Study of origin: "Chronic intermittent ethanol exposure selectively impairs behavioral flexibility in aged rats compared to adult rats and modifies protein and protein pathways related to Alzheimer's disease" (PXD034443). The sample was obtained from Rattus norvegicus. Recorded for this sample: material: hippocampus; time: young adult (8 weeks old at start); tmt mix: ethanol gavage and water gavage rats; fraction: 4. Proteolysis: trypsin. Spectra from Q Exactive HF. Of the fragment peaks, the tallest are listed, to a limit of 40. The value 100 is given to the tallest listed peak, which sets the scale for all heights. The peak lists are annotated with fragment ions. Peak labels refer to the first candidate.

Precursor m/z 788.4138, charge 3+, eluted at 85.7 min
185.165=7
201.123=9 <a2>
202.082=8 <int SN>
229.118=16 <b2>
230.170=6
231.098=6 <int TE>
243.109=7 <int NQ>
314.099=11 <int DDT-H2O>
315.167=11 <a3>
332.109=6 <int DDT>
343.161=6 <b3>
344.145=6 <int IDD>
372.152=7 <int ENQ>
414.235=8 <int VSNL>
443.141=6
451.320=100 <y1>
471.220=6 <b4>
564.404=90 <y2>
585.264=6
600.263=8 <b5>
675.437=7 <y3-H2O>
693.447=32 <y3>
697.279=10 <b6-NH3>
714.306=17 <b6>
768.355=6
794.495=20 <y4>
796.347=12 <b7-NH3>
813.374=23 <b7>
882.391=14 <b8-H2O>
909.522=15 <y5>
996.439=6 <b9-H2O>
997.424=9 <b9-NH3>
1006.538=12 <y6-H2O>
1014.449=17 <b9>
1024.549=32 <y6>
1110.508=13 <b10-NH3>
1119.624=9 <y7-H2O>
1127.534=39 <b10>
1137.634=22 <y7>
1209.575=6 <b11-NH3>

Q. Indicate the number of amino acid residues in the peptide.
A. Residue count: 18.

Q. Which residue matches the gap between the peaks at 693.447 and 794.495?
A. Here the gap is 101.048, a match for threonine (T) with its residue mass of 101.048.

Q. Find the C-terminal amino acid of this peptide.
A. K (lysine).

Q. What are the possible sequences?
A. VENQENVSNLVIDDTELK(tmtpro) [0.99]

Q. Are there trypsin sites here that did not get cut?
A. Missed sites: 0.

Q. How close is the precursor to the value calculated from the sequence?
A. A theoretical m/z of 788.4136 puts the error at +0.3 ppm.

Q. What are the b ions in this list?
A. b2, b3, b4, b5, b6, b7, b9 and b10.